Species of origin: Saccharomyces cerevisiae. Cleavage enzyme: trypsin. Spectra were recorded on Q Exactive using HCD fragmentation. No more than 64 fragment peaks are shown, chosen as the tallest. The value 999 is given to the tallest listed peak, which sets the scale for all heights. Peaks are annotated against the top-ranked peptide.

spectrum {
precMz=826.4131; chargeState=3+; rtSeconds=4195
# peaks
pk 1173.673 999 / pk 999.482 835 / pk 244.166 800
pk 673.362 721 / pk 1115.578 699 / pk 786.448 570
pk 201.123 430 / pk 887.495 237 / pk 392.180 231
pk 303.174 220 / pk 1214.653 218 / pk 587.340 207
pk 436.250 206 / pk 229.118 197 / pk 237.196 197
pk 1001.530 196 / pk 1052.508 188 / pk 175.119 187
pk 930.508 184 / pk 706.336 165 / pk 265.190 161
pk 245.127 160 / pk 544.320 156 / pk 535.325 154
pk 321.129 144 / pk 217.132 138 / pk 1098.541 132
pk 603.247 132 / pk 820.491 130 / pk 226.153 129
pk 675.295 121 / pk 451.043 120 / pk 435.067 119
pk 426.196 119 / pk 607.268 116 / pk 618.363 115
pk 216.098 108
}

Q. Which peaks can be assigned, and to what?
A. 673.36: y5 | 1115.58: y9 | 786.45: y6 | 201.12: a2 | 887.50: y7 | 392.18: b3 | 303.17: y2 | 1214.65: y10 | 229.12: b2 | 1001.53: y8 | 175.12: y1 | 706.34: b6 | 544.32: y4 | 1098.54: y9-NH3 | 607.27: b5 | 216.10: internal SQ

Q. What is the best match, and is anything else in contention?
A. DLYSQVQNSEVVNNTIEQLQR [confident, 99%]

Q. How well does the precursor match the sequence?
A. The computed m/z is 826.4137; the error is therefore -0.8 ppm.

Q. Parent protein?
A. Vacuolar protein sorting-associated protein 16 (VPS16, Q03308), residues 612 to 632.

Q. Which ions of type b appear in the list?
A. b2, b3, b5 and b6.